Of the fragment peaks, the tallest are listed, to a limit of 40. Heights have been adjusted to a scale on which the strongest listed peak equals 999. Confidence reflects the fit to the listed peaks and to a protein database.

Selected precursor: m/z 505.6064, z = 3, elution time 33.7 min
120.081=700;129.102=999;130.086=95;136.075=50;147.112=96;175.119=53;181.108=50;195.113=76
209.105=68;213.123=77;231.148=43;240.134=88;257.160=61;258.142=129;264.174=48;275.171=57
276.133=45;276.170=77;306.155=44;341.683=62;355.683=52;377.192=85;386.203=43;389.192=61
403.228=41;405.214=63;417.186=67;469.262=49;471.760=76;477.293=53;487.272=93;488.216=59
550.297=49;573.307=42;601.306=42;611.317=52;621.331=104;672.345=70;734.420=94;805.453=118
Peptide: FKEPAHALAFQQK
Confidence in the match: secure, 99%
Also possible: none in contention
Mods: none
Molecular formula: C71H107N19O18
Monoisotopic mass: 1513.8041 Da
Mass error: -4.5 ppm
Matched intensity: 77%
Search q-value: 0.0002
From protein: RNA-binding protein 33 (Rbm33, Q9CXK9)
Protein positions: 1201-1213
Protein's organism: Mus musculus
Peak identities:
  120.08 imm. F
  129.10 y1-H2O+
  130.09 y1-NH3+
  147.11 y1+
  181.11 int. AH-CO
  209.11 int. AH
  257.16 y2-H2O+
  258.14 y2-NH3+
  275.17 y2+
  276.13 int. FQ
  276.17 b2+
  306.16 int. PAH
  355.68 b6++
  377.19 int. PAHA
  386.20 y3-NH3+
  403.23 y3+
  405.21 b3+
  471.76 y8++
  550.30 y4+
  573.31 b5+
  611.32 y11-H2O++
  621.33 y5+
  734.42 y6+
  805.45 y7+

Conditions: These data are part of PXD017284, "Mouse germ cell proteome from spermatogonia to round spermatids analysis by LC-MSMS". The sample was sourced from Mus musculus. Recorded for this sample: material: male germ cells; fraction: fraction 4. The protein sample was treated with trypsin for digestion. Mass spectrometer Q Exactive HF, fragmentation HCD.